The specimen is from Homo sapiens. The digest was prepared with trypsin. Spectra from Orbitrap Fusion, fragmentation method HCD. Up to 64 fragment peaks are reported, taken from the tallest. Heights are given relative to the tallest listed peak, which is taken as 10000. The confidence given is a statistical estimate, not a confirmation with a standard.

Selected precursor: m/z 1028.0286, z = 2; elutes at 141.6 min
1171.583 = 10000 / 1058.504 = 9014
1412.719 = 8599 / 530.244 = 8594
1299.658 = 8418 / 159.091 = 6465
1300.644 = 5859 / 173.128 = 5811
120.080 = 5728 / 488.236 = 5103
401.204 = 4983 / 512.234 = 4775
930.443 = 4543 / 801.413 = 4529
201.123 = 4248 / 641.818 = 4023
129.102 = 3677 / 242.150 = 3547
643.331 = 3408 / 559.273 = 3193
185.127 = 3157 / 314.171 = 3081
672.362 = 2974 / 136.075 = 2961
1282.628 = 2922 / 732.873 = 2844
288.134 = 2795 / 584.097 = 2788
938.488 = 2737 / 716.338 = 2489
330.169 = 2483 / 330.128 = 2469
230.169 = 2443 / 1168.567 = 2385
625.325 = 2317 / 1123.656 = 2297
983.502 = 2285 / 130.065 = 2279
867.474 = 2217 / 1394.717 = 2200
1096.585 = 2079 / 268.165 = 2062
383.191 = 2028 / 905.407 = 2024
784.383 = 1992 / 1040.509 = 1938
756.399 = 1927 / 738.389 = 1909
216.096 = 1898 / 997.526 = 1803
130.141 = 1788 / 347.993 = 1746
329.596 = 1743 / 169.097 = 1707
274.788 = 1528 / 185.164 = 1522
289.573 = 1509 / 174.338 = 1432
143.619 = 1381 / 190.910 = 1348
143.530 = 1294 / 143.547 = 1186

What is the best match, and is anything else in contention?
SLEAEILQLQEELASSER(+10)
Reliability: 0.99

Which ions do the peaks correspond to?
173.13  a2+
185.13  y1+
201.12  b2+
242.15  internal-LQ
314.17  y2+
330.13  internal-EAE
330.17  b3+
383.19  b4-H2O+
401.20  b4+
488.24  y4+
512.23  b5-H2O+
530.24  b5+
559.27  y5+
625.33  b6-H2O+
641.82  y11-NH3++
643.33  b6+
672.36  y6+
738.39  b7-H2O+
756.40  b7+
784.38  y7-NH3+
801.41  y7+
930.44  y8+
1040.51  y9-H2O+
1058.50  y9+
1171.58  y10+
1282.63  y11-NH3+
1299.66  y11+
1394.72  y12-H2O+
1412.72  y12+

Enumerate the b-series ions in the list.
b2, b3, b4, b5, b6 and b7.

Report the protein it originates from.
Myosin-10 (MYH10, P35580), residues 1684 to 1701.

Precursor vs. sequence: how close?
m/z calculated: 1028.0276. Resulting error: +0.9 ppm.